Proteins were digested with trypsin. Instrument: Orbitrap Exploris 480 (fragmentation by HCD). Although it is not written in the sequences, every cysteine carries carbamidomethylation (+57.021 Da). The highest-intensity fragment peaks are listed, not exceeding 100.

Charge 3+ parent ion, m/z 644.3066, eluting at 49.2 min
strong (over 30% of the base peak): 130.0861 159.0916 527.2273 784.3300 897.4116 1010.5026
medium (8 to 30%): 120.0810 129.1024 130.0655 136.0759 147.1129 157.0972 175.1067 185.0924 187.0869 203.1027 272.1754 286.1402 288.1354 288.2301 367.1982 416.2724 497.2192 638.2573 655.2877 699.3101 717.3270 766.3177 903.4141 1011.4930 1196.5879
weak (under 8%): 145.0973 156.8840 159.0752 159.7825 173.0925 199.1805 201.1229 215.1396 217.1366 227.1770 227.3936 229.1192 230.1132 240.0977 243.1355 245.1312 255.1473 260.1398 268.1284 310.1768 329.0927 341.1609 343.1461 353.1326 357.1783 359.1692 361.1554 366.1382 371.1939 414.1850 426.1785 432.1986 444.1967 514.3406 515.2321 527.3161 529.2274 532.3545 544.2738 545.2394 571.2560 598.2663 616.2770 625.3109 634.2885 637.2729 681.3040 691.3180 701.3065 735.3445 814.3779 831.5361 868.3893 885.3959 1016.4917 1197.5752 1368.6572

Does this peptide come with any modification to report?
The answer is no.

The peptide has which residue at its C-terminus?
Residue: lysine (K).

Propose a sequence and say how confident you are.
TTTAGMATWILEQCGYK
Match probability: 99%

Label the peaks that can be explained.
  147.1129 y1 +K
  310.1768 y2 +Y
  367.1982 y3 +G
  527.2273 y4 +C
  655.2877 y5 +Q
  784.3300 y6 +E
  897.4116 y7 +L
  1010.5026 y8 +I
  1196.5879 y9 +W
  1368.6572 y11 +AT
  814.3779 y14^2 +AGM
  203.1027 b2 +TT
  634.2885 b7
  735.3445 b8 +T
  129.1024 y1-18
  130.0861 y1-17
  638.2573 y5-17
  766.3177 y6-18
  185.0924 b2-18
  286.1402 b3-18
  357.1783 b4-18
  545.2394 b6-18
  616.2770 b7-18
  717.3270 b8-18
  903.4141 b9-18
  1016.4917 b10-18
  175.1067 a2
  145.0973 int(TA-28)
  173.0925 int(TA)
  199.1805 int(IL-28)
  215.1396 int(LE-28)
  227.1770 int(IL)
  230.1132 int(TAG)
  243.1355 int(LE)
  260.1398 int(TW-28)
  288.1354 int(TW)
  341.1609 int(ATW-18)
  359.1692 int(ATW)
  361.1554 int(TAGM)
  371.1939 int(LEQ)
  136.0759 Y immonium
  159.0916 W immonium